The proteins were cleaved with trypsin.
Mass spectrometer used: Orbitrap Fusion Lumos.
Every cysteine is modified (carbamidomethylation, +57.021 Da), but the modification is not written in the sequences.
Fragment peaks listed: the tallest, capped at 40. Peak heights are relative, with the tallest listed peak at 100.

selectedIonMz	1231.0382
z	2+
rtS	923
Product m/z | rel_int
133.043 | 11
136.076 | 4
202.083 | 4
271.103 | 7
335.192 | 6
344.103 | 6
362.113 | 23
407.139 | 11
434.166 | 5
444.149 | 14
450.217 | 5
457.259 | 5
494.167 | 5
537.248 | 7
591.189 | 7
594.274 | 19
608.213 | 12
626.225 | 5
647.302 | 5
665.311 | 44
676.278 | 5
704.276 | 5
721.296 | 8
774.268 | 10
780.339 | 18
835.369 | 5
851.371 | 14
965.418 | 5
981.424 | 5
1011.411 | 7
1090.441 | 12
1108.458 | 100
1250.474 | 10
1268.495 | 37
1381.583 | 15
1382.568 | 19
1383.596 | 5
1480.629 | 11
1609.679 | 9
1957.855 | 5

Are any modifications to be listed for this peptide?
No modification to report.

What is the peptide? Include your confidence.
  NSCYTLLEVLCPCADAGSDSTK - 99%

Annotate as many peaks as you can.
y11 1108.458; y7 665.311; y12 1268.495; b3 362.113; y6 594.274; y8 780.339; y13 1381.583; y9 851.371; b5-H2O 608.213; y11-H2O 1090.441; imm(C(cam)) 133.043; y14 1480.629; y12-H2O 1250.474; y15 1609.679; b6-H2O 721.296; y10 1011.411; y5 537.248; y3 335.192; b3-H2O 344.103; y4 450.217; b8 981.424; y7-H2O 647.302; b7-NH3 835.369; b5 626.225; b2 202.083; imm(Y) 136.076

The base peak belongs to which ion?
Peak m/z 1108.458 -> y11: the last 11 residues (PCADAGSDSTK), charge 1+.

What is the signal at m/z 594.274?
The m/z 594.274 peak is y6, meaning the last 6 residues (GSDSTK), charge 1+.